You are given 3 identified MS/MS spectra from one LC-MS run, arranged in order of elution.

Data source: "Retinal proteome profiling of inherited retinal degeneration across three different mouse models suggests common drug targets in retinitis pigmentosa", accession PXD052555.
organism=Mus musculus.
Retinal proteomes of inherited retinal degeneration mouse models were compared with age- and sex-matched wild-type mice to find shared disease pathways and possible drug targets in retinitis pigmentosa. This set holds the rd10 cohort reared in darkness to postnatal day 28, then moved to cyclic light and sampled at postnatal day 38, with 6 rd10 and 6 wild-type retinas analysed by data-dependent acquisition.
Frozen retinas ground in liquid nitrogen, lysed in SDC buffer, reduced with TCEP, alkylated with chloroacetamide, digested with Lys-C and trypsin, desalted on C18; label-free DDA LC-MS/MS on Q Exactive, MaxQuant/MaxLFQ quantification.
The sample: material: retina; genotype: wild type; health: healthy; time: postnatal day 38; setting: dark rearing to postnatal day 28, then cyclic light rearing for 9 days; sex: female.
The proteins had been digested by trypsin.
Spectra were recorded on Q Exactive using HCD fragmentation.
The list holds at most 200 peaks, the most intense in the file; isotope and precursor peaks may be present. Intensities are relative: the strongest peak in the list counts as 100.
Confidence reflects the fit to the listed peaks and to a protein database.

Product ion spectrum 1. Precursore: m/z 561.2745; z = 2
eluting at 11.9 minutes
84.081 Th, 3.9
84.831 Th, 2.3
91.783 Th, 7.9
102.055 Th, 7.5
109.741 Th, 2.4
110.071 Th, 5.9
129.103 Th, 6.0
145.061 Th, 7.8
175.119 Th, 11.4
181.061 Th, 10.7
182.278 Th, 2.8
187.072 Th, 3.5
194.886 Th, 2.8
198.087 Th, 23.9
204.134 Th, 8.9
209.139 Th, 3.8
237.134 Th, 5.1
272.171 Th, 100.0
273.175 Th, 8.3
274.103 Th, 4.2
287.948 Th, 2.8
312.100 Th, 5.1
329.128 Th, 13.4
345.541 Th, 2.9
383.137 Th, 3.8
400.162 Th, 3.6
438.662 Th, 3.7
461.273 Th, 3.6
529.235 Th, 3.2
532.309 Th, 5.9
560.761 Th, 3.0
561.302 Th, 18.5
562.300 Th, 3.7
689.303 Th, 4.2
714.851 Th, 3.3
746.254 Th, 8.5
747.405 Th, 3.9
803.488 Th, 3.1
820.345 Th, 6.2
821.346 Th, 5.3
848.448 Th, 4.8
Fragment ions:
- 204.134: y2
- 145.061: b2
- 102.055: imm E
- 129.103: y1-18
- 532.309: y6
- 848.448: y9
- 274.103: b3
- 84.081: imm K-17
- 747.405: y8
- 461.273: y5
Match: SGETSQASAVGK
ID confidence: 0.90
Not ruled out: nothing close
Matched intensity: 17% | Organism: Mus musculus

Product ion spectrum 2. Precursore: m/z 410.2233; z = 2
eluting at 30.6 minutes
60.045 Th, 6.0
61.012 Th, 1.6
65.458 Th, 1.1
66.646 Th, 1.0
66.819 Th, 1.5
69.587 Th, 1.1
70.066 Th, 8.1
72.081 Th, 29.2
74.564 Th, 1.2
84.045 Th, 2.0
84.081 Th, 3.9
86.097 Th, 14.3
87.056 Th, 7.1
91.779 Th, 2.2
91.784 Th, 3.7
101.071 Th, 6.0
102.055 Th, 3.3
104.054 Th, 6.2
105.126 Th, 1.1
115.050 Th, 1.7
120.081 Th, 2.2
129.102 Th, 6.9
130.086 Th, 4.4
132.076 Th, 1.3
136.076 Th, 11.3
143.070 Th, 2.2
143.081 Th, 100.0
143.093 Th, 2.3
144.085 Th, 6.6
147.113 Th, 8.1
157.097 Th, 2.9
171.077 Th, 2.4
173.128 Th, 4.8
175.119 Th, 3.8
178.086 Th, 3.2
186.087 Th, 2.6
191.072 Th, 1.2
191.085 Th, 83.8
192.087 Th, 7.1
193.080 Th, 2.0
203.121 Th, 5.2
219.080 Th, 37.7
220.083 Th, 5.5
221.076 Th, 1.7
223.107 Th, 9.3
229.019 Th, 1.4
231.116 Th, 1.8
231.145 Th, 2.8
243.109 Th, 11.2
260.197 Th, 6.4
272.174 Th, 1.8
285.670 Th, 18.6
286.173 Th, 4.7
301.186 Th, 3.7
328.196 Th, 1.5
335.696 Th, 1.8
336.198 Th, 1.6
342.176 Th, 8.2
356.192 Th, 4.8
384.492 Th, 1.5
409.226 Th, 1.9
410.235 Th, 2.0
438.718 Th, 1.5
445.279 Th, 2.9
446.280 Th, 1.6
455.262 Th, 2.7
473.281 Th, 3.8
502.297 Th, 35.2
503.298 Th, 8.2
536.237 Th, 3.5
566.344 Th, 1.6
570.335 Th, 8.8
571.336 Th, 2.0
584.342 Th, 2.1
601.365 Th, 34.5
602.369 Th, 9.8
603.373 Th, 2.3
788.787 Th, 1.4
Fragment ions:
- 191.085: a2
- 219.080: b2
- 502.297: y5
- 601.365: y6
- 72.081: imm V
- 86.097: imm L/I
- 243.109: GGQ internal
- 602.369: y6 M+1
- 503.298: y5 M+1
- 342.176: VGGQ internal
- 147.113: y1
- 192.087: a2 M+1
- 87.056: GG-28 internal
- 129.102: y1-18
- 260.197: y2
- 104.054: imm M
- 101.071: imm Q
- 60.045: a1
- 220.083: b2 M+1
- 203.121: MV-28 internal
- 356.192: GGQL internal
- 130.086: y1-17
- 84.081: imm K-17
- 301.186: y6^2+
- 445.279: y4
- 157.097: VG internal
- 186.087: GQ internal
- 603.373: y6 M+2
- 584.342: y6-17
- 84.045: imm Q-17
- 231.116: MV internal
- 115.050: GG internal
- 446.280: y4 M+1
Match: SMVGGQLK
ID confidence: 0.98
Not ruled out: nothing close
Matched intensity: 60% | Organism: Mus musculus

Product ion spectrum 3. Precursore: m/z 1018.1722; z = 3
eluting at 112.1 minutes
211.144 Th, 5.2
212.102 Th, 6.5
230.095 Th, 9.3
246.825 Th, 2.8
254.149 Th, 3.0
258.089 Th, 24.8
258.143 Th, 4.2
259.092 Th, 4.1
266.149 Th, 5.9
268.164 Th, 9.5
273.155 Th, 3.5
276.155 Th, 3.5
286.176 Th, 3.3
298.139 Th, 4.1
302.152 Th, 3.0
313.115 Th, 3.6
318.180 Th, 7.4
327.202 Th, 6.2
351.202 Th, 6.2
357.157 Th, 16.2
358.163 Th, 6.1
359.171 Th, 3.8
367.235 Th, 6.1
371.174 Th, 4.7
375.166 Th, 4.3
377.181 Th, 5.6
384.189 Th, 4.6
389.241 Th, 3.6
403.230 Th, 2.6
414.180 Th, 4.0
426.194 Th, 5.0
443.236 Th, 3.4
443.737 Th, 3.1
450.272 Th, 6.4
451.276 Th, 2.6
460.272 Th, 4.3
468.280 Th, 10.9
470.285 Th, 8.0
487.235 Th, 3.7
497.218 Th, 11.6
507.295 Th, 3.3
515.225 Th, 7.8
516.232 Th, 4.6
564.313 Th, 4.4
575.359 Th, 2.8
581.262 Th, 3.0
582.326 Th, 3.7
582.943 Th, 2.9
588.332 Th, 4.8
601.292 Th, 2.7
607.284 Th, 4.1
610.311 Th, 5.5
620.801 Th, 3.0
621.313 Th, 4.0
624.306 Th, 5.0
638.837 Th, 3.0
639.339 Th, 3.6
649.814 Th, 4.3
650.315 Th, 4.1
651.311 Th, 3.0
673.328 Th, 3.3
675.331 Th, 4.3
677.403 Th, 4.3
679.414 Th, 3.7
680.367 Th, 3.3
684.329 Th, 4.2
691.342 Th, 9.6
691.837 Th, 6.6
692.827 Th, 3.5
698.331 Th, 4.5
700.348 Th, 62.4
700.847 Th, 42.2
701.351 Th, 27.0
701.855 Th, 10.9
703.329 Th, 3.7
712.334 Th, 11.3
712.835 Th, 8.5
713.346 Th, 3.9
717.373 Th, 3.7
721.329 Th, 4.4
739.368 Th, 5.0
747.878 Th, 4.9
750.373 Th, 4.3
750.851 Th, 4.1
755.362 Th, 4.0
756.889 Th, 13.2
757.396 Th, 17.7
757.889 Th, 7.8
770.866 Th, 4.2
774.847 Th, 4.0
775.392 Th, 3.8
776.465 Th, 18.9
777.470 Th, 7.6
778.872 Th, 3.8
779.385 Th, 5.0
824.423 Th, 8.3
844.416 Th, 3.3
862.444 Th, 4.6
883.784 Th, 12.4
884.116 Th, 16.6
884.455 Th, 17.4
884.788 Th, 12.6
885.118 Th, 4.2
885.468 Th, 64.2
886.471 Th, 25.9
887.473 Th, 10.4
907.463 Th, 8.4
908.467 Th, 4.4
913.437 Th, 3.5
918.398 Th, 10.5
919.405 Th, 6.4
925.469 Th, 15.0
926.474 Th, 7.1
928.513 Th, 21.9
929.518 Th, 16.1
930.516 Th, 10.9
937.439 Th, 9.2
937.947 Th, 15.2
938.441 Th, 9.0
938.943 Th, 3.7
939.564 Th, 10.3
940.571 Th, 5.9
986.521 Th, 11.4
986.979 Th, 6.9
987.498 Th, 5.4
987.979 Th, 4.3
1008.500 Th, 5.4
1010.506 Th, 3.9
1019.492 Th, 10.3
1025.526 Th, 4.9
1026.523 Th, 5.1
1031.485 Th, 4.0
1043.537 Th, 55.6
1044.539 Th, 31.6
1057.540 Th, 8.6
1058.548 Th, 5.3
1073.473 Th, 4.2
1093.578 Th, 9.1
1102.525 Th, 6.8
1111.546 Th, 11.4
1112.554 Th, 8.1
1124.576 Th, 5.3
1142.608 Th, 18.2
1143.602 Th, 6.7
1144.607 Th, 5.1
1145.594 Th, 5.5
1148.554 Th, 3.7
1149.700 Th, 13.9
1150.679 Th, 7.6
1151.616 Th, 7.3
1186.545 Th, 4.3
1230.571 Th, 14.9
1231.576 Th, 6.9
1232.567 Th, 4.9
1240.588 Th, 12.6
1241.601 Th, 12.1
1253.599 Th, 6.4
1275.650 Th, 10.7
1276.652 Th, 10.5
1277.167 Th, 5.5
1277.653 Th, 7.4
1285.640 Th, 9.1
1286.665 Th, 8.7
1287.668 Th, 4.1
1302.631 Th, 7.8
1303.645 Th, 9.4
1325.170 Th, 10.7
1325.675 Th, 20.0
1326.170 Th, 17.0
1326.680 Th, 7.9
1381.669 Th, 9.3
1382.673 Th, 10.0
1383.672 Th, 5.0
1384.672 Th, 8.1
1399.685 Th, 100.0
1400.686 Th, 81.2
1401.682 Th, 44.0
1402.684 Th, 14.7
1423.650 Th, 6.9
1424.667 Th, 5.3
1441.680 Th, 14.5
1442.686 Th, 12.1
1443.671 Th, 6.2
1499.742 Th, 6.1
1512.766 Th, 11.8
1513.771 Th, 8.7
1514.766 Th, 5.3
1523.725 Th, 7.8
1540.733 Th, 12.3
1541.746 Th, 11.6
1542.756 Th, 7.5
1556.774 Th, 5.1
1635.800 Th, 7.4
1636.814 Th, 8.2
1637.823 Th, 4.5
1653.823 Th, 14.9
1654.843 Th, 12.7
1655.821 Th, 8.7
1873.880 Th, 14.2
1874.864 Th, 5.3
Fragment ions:
- 1399.685: y13
- 1400.686: y13 M+1
- 885.468: y8
- 700.348: y13^2+
- 1043.537: y10
- 1401.682: y13 M+2
- 700.847: y13^2+ M+1
- 1044.539: y10 M+1
- 701.351: y13^2+ M+2
- 886.471: y8 M+1
- 258.089: PC(+57.02) internal
- 1142.608: y11
- 757.396: y14^2+ M+1
- 357.157: PC(+57.02)V internal
- 925.469: b11
- 1653.823: b18
- 1402.684: y13 M+3
- 1441.680: b16
- 756.889: y14^2+
- 1240.588: b13
- 1540.733: b17
- 1241.601: b13 M+1
- 1442.686: b16 M+1
- 1512.766: y14
- 1541.746: b17 M+1
- 1111.546: b12
- 986.521: y9
- 468.280: b5
- 701.855: y13^2+ M+3
- 887.473: y8 M+2
- 1382.673: y13-17
- 691.342: y13-18^2+
- 268.164: LGP internal
- 1303.645: y12 M+1
- 1381.669: y13-18
- 230.095: PC(+57.02)-28 internal
- 1513.771: y14 M+1
- 907.463: b11-18
- 824.423: b10
- 1636.814: b18-17
- 1112.554: b12 M+1
- 1384.672: y13-17 M+2
- 515.225: PC(+57.02)VGT internal
- 1302.631: y12
- 1523.725: b17-17
- 1542.756: b17 M+2
- 1635.800: b18-18
- 926.474: b11 M+1
- 1423.650: b16-18
- 1143.602: y11 M+1
- 691.837: y13-18^2+ M+1
- 450.272: b5-18
- 358.163: PC(+57.02)V internal M+1
- 367.235: GVLP internal
- 1124.576: y11-18
- 1514.766: y14 M+2
- 211.144: PL internal
- 1026.523: y10-17
- 1144.607: y11 M+2
- 426.194: PAEQ internal
- 1383.672: y13-17 M+1
- 747.878: y14-18^2+
- 1025.526: y10-18
- 588.332: y5
- 371.174: LPC(+57.02) internal
- 516.232: PC(+57.02)VGT internal M+1
- 1637.823: b18-17 M+1
- 564.313: b7-18
- 908.467: b11-18 M+1
- 460.272: y4
- 258.143: b3
- 259.092: PC(+57.02) internal M+1
- 298.139: PAE internal
- 414.180: PC(+57.02)VG internal
- 717.373: y6
- 582.326: b7
- 389.241: y3
- 639.339: b8
- 276.155: y2
- 443.236: y8^2+
- 507.295: b6-18
- 443.737: y8^2+ M+1
- 451.276: b5-18 M+1
Match: SLGPLGGGGQTWEGSGVLPC(+57.02)VGTPAEQALEK
ID confidence: 0.99
Not ruled out: nothing close
Matched intensity: 59%
Looks chimeric with: EAGFPPGVVNIVPGYGPTAGAAISSHMDVDK (3+), giving y8 918.398, y9 1031.485, y12 1230.571, y19 1873.880